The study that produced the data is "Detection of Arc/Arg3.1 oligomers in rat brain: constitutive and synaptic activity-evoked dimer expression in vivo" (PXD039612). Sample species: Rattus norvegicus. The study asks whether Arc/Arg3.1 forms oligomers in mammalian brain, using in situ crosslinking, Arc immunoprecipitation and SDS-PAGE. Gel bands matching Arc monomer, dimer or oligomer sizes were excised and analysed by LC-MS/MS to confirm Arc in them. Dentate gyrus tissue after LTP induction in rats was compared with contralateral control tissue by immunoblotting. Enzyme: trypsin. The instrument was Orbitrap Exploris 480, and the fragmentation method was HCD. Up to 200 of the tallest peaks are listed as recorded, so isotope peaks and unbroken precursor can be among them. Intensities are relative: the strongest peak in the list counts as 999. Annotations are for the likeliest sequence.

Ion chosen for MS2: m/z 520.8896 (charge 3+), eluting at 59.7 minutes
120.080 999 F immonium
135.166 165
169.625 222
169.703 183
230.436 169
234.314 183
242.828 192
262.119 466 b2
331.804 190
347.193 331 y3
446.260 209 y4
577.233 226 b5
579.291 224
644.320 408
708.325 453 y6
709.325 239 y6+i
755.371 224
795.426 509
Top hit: FNADEFEDM(ox)VAEK
Chance of being right: 90%
Alternative assignments: n/a
Modifications: oxidation on M9 | Calculated monoisotopic mass: 1559.6450 Da | Precursor error: +1.3 ppm | Matched intensity: 52% | Cleavages seen: 5 of 12 | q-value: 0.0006